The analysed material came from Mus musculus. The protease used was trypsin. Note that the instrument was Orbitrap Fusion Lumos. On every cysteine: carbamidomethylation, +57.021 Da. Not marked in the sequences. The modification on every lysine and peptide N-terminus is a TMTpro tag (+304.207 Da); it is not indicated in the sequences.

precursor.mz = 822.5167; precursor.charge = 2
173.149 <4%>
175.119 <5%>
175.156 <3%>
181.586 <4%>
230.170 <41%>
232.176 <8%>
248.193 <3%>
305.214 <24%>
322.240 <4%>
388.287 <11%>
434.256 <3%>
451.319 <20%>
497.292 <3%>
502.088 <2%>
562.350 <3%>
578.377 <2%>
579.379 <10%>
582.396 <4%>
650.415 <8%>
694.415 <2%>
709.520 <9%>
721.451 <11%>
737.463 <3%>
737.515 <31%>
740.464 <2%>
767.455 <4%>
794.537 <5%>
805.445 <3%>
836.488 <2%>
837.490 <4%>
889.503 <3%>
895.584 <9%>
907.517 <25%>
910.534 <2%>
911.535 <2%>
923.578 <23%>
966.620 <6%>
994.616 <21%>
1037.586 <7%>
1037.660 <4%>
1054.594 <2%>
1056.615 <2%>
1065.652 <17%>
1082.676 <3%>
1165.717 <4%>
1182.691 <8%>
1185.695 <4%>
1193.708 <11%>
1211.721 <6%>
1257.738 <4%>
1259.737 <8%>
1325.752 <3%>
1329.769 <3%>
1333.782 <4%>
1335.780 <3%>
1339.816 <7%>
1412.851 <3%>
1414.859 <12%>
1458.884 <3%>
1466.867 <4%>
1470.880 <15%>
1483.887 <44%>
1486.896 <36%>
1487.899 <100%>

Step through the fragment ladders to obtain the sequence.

The neutral mass is 1643.019 Da for the 2+ precursor at m/z 822.5167.

y series, C-terminal residue first, counted from water plus a proton (19.018):
y1 451.319: +432.301 = K(+304.21)
y2 579.379: +128.060 = Q
y3 650.415: +71.036 = A
y4 721.451: +71.036 = A
y ion 907.517: +186.066 = a gap, perhaps W, or A + D, or E + G
Beyond the last y ion, up to the whole peptide (MH+): 736.51 = K(+304.21) with the terminal +304.21

b ions: N-terminus first, starting mass one proton (1.007):
b1 737.515: +736.508 = K(+304.21) with the terminal +304.21
b2 794.537: +57.022 = G
b3 923.578: +129.041 = E
b4 994.616: +71.038 = A
b5 1065.652: +71.036 = A
b6 1193.708: +128.056 = Q
Difference between MH+ less water and the last b ion: 432.31 = K(+304.21)

The peptide in the match is KGEAAQK, at 1643.019 Da by calculation.

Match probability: 99%
Assignments:
737.52	b1
907.52	y6
305.21	cleaved tag
923.58	b3
994.62	b4
451.32	y1
1065.65	b5
1193.71	b6
721.45	y4
579.38	y2
895.58	a3
709.52	a1
650.42	y3
966.62	a4
794.54	b2
1165.72	a6
1037.66	a5
562.35	y2-NH3
889.50	y6-H2O